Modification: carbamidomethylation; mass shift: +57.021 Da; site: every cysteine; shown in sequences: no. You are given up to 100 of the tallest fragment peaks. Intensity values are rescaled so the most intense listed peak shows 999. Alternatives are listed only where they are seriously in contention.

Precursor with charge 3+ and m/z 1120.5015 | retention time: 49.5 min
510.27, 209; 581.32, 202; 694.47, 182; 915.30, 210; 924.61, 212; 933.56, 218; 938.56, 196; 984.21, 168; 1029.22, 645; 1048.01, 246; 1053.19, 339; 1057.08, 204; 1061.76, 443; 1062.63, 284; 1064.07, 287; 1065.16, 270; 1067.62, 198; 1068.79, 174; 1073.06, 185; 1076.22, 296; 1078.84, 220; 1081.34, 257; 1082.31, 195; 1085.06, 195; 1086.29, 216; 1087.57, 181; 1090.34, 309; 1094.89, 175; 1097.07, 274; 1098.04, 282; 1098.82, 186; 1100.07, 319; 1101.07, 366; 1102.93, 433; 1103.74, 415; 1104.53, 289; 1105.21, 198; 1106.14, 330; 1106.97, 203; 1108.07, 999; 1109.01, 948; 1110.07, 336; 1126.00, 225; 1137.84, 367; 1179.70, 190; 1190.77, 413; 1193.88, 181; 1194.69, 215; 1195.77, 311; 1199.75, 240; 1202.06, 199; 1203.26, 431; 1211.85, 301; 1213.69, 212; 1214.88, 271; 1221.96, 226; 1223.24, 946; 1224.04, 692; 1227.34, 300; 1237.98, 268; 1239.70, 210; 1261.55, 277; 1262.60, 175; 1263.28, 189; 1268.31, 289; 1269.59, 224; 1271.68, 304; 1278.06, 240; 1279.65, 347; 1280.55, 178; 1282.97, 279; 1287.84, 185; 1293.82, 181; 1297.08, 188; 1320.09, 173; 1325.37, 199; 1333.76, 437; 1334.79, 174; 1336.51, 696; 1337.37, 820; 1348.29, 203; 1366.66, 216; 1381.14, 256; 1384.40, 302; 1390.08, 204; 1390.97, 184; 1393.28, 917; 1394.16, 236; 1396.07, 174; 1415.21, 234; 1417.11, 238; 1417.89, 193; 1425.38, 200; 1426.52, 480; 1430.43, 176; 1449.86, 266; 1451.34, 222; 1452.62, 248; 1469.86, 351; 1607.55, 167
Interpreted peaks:
- y4, 510.27
- y5, 581.32
- y6, 694.47
- b8, 915.30
- y8, 938.56
- b19-H2O 2+, 1053.19
- b19 2+, 1061.76
- y9, 1067.62
- b10, 1086.29
- y20 2+, 1137.84
- y21 2+, 1194.69
- b22 2+, 1211.85
- y22 2+, 1223.24
- y23 2+, 1279.65
- b24 2+, 1333.76
- y24 2+, 1336.51
- y12, 1366.66
- b25 2+, 1390.08
- y25 2+, 1393.28
- b13, 1426.52
- y26 2+, 1449.86
Best candidate: CDGEIINIGNPENEASIEELGEMLLASFEK with a calcium ion in place of two protons (+37.947 Da); the site is not settled
Posterior probability: 90%
Precursor neutral mass: 3358.483 Da

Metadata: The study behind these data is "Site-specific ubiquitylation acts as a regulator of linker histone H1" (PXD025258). Sample conditions: method: intact protein mass, micrOTOF II ESI-TOF. The proteins underwent trypsin digestion. The spectra were recorded with CID fragmentation. The fragment scans are low resolution (about ±0.5 m/z).